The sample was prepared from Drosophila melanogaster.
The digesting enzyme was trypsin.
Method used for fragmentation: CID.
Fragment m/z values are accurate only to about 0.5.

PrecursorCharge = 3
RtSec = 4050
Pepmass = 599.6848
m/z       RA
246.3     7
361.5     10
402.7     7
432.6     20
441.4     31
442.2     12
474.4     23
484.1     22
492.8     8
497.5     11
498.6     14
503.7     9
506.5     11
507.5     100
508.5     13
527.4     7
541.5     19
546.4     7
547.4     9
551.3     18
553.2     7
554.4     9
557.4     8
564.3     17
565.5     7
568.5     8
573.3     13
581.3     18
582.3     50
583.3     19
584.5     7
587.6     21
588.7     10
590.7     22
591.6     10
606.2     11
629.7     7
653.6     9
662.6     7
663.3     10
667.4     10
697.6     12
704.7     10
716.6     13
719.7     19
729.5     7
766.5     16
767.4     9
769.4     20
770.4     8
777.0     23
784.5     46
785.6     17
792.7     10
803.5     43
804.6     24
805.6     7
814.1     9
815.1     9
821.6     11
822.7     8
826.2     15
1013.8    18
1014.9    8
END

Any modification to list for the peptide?
Nope.

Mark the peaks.
246.3 (y2), 441.4 (b9++), 474.4 (y4), 507.5 (y9++), 541.5 (b11++), 606.2 (b12++), 653.6 (b13-H2O++), 662.6 (b13++), 697.6 (b7), 766.5 (b8-H2O), 767.4 (b8-H2O isotope), 784.5 (b8), 785.6 (b8 isotope), 803.5 (y7), 804.6 (y7 isotope), 814.1 (y15++), 826.2 (b16++), 1013.8 (y9), 1014.9 (y9 isotope)

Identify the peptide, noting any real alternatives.
VAAKLDVSPISEIIDVK [99%]

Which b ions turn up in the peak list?
b7, b8, b9, b11, b12, b13 and b16.

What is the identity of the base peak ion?
m/z 507.5 is labelled y9++, which refers to the last 9 residues (PISEIIDVK), charge 2+.